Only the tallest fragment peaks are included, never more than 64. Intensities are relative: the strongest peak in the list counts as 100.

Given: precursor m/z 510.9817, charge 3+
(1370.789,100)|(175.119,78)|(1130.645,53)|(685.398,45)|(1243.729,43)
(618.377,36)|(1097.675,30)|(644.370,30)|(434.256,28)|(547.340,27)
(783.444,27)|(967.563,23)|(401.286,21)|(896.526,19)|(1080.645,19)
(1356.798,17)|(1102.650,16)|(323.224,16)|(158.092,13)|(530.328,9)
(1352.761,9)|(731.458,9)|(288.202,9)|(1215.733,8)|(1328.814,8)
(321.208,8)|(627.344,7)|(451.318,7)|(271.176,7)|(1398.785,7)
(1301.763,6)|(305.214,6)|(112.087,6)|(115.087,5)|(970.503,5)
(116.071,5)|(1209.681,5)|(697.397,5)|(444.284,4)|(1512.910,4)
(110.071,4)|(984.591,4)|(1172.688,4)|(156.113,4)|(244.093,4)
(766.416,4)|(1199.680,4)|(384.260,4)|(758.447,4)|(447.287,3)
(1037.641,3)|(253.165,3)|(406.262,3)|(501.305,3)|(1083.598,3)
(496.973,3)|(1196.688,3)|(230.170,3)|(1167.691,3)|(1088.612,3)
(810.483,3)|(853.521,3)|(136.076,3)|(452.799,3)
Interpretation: (+304.21)-ELALRNELIR
Estimated confidence: confident
Mods: a TMTpro tag on the N-terminus; Elemental formula: C61[13C]7H120N18[15N]2O19; Monoisotopic mass: 1529.9214 Da; Mass error: +1.2 ppm; Explained intensity: 63%; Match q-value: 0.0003; Source protein: Spectrin beta chain, non-erythrocytic 1 (Sptbn1, Q62261); Location: 407-416; Species: Mus musculus; Order not shown by the fragments: none
What each peak is: 112.087 [imm R-NH3], 158.092 [y1-NH3], 175.119 [y1], 244.093 [internal-NE], 271.176 [y2-NH3], 288.202 [y2], 305.214 [cleaved tag], 384.260 [y3-NH3], 401.286 [y3], 406.262 [a1], 434.256 [b1], 444.284 [b5(2+)], 501.305 [b6(2+)], 530.328 [y4], 547.340 [b2], 618.377 [b3], 627.344 [y5-NH3], 644.370 [y5], 731.458 [b4], 783.444 [y6-NH3], 896.526 [y7-NH3], 967.563 [y8-NH3], 984.591 [y8], 1080.645 [y9-NH3], 1097.675 [y9], 1102.650 [a7], 1130.645 [b7], 1215.733 [a8], 1243.729 [b8]

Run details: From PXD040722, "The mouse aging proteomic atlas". Sample species: Mus musculus. Sample details: strain: C57BL/6J; genotype: wild type; mixed in run: ages 6, 15, 24 and 30 months. Protease: trypsin. The experiment used Orbitrap Fusion Lumos as its mass spectrometer.